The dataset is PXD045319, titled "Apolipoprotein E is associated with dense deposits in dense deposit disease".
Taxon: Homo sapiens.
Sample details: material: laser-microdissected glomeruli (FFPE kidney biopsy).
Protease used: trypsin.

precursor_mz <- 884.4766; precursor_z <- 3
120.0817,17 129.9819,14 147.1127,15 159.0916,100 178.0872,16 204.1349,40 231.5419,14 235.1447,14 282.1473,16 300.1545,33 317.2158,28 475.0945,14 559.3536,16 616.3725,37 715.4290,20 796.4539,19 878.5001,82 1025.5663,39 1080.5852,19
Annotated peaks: 147.1127 is y1 +K; 204.1349 is y2 +G; 317.2158 is y3 +I; 559.3536 is y5 +EI; 616.3725 is y6 +G; 715.4290 is y7 +V; 878.5001 is y8 +Y; 1025.5663 is y9 +F; 300.1545 is b3 +EAV; 796.4539 is b8; 282.1473 is b3-H2O; 120.0817 is imm(F); 159.0916 is imm(W)
Peptide call: EAVLNGLVATEVLMWFYVGEIIGK - highly likely
Modified residues: none
Error: -0.0 ppm
Matched intensity: 83%
Cleavages seen: 10 of 23
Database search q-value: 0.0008
Stretches of unproven order: E1-V3, L4-V8, A9-W15, E20-I21